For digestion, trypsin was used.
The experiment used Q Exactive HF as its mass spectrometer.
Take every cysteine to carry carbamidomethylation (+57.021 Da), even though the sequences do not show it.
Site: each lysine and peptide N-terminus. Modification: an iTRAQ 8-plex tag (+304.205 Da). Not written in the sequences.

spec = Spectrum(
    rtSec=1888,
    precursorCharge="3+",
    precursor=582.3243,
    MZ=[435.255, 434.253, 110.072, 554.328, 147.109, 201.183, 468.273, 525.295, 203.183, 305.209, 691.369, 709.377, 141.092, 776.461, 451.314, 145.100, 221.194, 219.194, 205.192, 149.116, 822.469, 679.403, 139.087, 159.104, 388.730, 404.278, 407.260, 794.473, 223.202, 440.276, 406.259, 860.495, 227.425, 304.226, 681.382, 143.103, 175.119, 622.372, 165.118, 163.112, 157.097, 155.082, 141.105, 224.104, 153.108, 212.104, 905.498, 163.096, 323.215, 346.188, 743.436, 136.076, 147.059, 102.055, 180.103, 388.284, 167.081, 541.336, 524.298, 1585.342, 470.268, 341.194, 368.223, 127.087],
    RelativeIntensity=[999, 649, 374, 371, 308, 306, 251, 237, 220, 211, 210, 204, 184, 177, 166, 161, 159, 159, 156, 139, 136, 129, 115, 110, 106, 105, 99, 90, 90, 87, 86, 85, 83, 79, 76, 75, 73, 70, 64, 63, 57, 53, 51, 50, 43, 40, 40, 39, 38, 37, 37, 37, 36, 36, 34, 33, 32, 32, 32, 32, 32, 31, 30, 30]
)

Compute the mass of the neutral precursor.
1743.951 Da, which is the difference m/z − 1.00728 multiplied by 3.

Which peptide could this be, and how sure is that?
1. YGPSLM[+15.9949]PGGNK (highly likely)

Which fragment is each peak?
451.314 = y1; 622.372 = y3; 679.403 = y4; 776.461 = y5; 388.730 = y5²⁺; 468.273 = b1; 525.295 = b2; 709.377 = b4; 822.469 = b5; 691.369 = b4-H2O; 905.498 = b6-CH4SO; 440.276 = a1; 681.382 = a4; 212.104 = internal PGG; 136.076 = Imm-Y; 305.209 = cleaved tag

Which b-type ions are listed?
b1, b2, b4 and b5.

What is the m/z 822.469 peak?
The signal at m/z 822.469 is annotated b5: the first 5 residues (YGPSL), charge 1+.

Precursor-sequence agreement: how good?
The calculated value is m/z 582.3219, and the resulting error is +4.1 ppm.

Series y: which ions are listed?
y1, y3, y4 and y5.